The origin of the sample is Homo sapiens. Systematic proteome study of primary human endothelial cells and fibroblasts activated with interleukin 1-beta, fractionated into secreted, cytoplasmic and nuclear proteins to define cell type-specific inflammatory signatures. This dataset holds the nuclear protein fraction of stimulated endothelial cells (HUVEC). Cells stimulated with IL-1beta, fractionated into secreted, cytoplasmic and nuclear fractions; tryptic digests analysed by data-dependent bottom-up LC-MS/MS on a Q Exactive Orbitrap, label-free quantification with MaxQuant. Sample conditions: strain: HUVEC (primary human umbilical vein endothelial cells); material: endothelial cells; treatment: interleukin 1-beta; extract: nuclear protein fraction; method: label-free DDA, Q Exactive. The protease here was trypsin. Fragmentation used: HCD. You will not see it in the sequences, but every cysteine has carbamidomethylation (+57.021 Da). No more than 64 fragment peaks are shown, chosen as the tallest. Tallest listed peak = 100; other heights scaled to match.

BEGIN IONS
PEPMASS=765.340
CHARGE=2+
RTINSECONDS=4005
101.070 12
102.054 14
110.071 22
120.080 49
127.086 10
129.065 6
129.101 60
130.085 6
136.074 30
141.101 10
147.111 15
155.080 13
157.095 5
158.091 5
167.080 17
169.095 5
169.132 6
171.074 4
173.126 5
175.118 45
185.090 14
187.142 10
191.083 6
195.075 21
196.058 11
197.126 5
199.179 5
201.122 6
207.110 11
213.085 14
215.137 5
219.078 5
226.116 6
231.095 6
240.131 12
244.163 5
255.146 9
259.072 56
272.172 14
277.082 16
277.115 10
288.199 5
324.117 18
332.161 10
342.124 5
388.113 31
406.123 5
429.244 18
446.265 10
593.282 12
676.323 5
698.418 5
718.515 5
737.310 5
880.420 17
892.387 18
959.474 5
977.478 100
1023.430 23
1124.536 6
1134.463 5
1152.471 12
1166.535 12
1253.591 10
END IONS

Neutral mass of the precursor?
The expression (m/z − 1.00728) × 2 evaluates to 1528.665 Da.

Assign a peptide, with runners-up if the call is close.
EM(ox)EFPSSLTSTER, probability 99%

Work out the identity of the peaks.
y1 +R = 175.118, y5 = 593.282, y8 +SSL = 880.420, y9 +P = 977.478, y10 +F = 1124.536, y11 +E = 1253.591, b2 +EM(ox) = 277.082, b3 +E = 406.123, y1-NH3 = 158.091, y9-H2O = 959.474, b2-CH4SO = 213.085, b2-H2O = 259.072, b3-CH4SO = 342.124, b3-H2O = 388.113, a1 = 102.054, int PS-CO = 157.095, int PS-H2O = 167.080, int SL-CO = 173.126, int PS = 185.090, int LT-CO = 187.142, int LT-H2O = 197.126, int SL = 201.122, int LT = 215.137, int TE = 231.095, int EF = 277.115, immonium F = 120.080